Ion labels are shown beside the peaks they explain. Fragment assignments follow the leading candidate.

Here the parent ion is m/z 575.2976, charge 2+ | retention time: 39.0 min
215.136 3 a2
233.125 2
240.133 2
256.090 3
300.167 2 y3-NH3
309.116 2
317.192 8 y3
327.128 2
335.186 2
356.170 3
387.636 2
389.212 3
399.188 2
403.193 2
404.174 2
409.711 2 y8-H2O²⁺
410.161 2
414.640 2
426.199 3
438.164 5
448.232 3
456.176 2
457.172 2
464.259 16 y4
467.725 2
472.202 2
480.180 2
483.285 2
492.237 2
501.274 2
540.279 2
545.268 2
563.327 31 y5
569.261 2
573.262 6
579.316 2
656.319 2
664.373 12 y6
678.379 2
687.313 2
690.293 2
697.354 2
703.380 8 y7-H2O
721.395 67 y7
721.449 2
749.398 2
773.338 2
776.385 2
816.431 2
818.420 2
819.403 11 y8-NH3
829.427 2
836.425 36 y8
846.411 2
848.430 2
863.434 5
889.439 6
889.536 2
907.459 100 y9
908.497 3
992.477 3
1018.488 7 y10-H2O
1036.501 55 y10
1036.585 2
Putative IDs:
1) IEADGTVFAAR (0.99)
Elemental formula: C50H80N14O17
Error: -1.7 ppm
Share of listed intensity explained: 75%
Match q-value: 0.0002
Order not fixed by the main ion series: A9-R11

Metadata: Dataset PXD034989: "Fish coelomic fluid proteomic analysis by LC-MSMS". Protease: trypsin. Instrument of acquisition: timsTOF Pro.